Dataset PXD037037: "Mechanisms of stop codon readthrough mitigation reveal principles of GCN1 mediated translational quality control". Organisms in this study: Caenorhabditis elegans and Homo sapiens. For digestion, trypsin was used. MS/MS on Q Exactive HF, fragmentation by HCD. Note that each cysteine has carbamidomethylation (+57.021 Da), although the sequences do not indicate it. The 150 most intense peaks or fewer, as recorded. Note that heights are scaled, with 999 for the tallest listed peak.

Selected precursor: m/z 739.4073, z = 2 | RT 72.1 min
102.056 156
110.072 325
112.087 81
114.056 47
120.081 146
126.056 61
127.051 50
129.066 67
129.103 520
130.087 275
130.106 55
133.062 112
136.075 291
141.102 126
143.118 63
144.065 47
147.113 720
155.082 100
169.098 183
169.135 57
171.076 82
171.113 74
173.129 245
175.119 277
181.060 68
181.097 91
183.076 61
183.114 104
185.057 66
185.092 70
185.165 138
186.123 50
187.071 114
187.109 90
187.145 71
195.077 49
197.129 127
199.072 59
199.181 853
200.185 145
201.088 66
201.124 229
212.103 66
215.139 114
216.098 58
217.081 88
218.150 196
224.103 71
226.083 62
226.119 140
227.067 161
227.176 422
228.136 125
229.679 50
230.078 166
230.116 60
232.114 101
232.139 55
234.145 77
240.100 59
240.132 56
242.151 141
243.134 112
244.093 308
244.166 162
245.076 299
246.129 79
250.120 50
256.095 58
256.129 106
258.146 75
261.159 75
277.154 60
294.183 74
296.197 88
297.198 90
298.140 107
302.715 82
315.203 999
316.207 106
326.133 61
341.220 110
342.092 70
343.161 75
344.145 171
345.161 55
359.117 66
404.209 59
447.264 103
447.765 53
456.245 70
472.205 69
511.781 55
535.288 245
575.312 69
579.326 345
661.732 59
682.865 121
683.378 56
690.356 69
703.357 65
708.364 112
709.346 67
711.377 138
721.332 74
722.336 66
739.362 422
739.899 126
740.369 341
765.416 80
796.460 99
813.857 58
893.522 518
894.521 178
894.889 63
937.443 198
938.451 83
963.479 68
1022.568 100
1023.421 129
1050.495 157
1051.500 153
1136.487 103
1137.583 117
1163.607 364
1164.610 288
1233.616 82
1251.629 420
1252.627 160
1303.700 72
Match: ILNDEPPRLDPAK
Estimated confidence: 0.99
Formula: C65H108N18O21
Theoretical neutral mass: 1476.7936 Da
Precursor error: +4.3 ppm
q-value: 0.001
Protein: Dual specificity mitogen-activated protein kinase kinase mek-1 (mek-1, Q21307)
Protein positions: 281-293
Taxon: Caenorhabditis elegans
Residues the ladder does not order: P6-D10
Fragment assignments: y1 +K = 147.113, y2 +A = 218.150, y3 +P = 315.203, y8 = 893.522, y8++ = 447.264, y9 +E = 1022.568, y9++ = 511.781, y10 +D = 1137.583, y11 +N = 1251.629, y12++ +L = 682.865, b2 +IL = 227.176, b3 +N = 341.220, b4 +D = 456.245, b10 = 1163.607, y1-H2O = 129.103, y1-NH3 = 130.087, y2-NH3 = 201.124, y11-H2O = 1233.616, a2 = 199.181, internal LND = 343.161, internal LNDE = 472.205, internal PPRLD = 579.326, E immonium = 102.056, R-NH3 immonium = 112.087, y1-H2O isotope = 130.106, a2 isotope = 200.185, y3 isotope = 316.207, y8++ isotope = 447.765, y8 isotope = 894.521, b10 isotope = 1164.610, y11 isotope = 1252.627